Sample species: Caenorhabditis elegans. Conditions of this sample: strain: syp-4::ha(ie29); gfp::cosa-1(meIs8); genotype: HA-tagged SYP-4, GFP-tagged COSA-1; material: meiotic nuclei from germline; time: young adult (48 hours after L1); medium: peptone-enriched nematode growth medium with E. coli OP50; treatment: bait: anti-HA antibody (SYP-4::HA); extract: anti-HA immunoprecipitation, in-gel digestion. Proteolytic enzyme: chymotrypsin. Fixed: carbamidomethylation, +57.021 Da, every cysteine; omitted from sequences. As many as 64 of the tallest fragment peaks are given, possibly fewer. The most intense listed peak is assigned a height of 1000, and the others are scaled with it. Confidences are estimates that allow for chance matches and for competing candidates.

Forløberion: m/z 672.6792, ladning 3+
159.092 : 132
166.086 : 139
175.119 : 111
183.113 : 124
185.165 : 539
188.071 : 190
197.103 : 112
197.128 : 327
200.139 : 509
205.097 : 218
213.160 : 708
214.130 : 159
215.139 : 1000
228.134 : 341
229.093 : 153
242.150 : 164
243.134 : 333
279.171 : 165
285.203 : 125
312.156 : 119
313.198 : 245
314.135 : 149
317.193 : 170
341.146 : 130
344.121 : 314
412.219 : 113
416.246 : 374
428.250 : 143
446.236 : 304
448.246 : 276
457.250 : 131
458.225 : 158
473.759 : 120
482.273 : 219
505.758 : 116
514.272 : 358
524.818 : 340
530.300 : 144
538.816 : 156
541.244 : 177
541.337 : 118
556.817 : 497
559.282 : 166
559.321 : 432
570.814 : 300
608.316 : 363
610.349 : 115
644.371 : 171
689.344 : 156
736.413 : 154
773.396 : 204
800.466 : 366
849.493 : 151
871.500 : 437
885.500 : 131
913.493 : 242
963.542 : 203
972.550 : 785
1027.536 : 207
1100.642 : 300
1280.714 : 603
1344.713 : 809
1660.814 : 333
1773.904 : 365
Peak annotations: 175.12 is y1+, 317.19 is y3+, 446.24 is y4+, 559.32 is y5+, 800.47 is y7+, 871.50 is y8+, 972.55 is y9+, 1100.64 is y10+, 773.40 is y14++, 1660.81 is y15+, 1773.90 is y16+, 243.13 is b2+, 215.14 is a2+
Sequences that fit:
  EILDNDSEKTAQIIEAAR [0.99]
Modified residues: none | Chemical formula: C84H142N24O33 | Theoretical neutral mass: 2015.0171 Da | Precursor mass error: -0.7 ppm | Explained intensity: 30% | Cleavages seen: 11 of 17 | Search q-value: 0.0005 | Taxon: Caenorhabditis elegans | Neutral mass: 2015.016 Da | Cleavage: one end was not made by the enzyme